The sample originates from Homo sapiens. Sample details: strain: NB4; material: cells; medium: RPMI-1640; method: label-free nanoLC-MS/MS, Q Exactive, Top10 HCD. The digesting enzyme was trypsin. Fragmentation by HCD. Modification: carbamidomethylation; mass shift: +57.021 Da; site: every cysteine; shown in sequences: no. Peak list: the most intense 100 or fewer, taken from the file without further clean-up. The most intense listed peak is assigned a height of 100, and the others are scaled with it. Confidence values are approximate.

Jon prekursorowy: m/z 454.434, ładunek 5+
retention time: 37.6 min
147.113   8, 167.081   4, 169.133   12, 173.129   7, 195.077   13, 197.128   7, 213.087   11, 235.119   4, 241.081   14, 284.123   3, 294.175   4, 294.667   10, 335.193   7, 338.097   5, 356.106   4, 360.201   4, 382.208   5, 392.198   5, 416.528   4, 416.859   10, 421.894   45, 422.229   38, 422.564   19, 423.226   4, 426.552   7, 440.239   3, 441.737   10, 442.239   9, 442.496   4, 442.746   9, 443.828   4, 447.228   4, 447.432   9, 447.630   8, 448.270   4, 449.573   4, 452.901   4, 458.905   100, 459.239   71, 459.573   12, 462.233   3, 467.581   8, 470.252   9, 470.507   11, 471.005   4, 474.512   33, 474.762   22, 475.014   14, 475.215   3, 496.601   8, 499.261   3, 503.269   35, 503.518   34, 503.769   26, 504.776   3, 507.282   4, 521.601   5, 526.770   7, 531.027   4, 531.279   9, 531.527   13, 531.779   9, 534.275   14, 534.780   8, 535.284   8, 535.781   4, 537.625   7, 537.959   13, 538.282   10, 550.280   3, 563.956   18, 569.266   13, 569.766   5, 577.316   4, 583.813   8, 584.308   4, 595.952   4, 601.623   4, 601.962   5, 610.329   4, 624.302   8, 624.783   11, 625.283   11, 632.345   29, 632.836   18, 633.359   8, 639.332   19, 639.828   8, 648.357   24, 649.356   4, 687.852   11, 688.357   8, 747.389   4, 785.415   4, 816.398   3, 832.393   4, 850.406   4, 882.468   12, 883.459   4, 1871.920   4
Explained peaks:
y1 +K: 147.113
y3 +ST: 335.193
y5 +EI: 577.316
y6 +A: 648.357
y7 +H: 785.415
y8 +P: 882.468
y8++: 441.737
y10++ +AN: 534.275
y11++ +V: 583.813
y12++ +P: 632.345
y12+++: 421.894
y13+++ +H: 467.581
y15+++ +PL: 537.625
b2-H2O: 241.081
b3-H2O: 356.106
b7-H2O: 850.406
internal PVAN: 382.208
y12+++ M+1: 422.229
y12+++ M+2: 422.564
y8++ M+1: 442.239
y10++ M+1: 534.780
y10++ M+2: 535.284
y10++ M+3: 535.781
y15+++ M+1: 537.959
y6 M+1: 649.356
First choice: EQ(deam)DQRPLHPVANPHAEISTK (fairly high) or EQDQ(deam)RPLHPVANPHAEISTK (very low)
These differ only in where the modification sits.
PTMs: deamidation on Q2 | Calculated monoisotopic mass: 2267.1295 Da | Observed mass: 2267.134 Da